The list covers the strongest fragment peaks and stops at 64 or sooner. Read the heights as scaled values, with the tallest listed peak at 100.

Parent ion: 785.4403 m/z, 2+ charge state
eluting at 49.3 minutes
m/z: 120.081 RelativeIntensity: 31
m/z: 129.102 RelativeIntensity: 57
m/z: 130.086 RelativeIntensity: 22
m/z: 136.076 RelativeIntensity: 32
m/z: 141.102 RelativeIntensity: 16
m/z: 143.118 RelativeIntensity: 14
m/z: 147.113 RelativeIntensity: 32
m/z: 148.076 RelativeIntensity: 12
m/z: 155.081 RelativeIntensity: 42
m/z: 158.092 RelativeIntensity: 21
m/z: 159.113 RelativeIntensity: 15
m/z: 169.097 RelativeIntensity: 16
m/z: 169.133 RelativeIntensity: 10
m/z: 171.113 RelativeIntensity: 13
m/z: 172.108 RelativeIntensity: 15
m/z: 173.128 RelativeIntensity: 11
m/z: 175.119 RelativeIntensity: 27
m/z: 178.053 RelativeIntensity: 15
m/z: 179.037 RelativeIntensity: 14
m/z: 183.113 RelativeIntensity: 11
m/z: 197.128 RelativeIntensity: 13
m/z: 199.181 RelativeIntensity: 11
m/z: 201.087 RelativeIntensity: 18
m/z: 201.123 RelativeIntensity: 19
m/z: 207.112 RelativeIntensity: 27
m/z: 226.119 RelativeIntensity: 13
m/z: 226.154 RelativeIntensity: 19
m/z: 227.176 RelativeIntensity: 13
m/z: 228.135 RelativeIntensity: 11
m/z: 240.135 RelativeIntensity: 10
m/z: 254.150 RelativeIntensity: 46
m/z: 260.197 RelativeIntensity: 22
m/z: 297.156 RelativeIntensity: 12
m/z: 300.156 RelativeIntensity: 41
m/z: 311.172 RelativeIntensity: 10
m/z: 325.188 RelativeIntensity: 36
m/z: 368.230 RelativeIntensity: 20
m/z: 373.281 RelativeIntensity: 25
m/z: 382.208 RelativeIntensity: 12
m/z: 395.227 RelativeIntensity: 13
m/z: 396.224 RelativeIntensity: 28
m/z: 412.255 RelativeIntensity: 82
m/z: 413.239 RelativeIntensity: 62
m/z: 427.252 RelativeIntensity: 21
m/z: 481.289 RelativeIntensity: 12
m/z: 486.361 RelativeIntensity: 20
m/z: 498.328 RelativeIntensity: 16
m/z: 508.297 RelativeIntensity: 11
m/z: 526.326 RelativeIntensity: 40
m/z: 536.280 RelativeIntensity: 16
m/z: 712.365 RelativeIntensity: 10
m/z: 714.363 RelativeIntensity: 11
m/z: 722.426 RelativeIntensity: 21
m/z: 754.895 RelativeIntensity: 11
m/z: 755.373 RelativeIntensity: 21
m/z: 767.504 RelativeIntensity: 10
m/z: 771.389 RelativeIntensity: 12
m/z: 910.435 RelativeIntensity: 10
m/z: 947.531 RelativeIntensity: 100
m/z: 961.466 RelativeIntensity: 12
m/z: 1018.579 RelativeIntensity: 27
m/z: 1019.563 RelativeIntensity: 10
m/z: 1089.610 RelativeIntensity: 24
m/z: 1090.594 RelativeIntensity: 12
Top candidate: AGVPGVAAPGAPAAAPPAK
Posterior probability: 99%
Theoretical neutral mass: 1568.8675 Da
Error: -0.9 ppm
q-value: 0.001
Protein match: Serine/threonine-protein kinase PLK1 (PLK1, P53350)
Position in protein: 20-38
Organism: Homo sapiens
Neutral mass: 1568.866 Da
Order taken from the database: A1-V3, P9-A11, P12-A15, P16-A18
Labelled peaks: 129.102 y1-H2O+, 130.086 y1-NH3+, 147.113 y1+, 201.123 y2-NH3+, 226.119 int APG, 228.135 b3+, 240.135 int AAP, 254.150 int GVP, 297.156 int AAPG, 311.172 int GVPG, 325.188 b4+, 382.208 b5+, 395.227 y4-NH3+, 396.224 int PGVAA, 412.255 y4+, 481.289 b6+, 722.426 y8+, 947.531 y11+, 1018.579 y12+, 1089.610 y13+

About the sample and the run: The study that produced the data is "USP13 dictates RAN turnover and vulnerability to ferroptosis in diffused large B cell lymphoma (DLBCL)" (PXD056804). The biological material was derived from Homo sapiens. HEK293T lysates or USP13 co-IP beads were reduced (DTT), alkylated (IAM), trypsin digested and desalted. Label-free nanoLC (Easy-nLC1200, C18, 66 min gradient) on a Q Exactive with HCD, MaxQuant search. Digestion of the proteins employed trypsin. Run on Q Exactive, fragmented with HCD.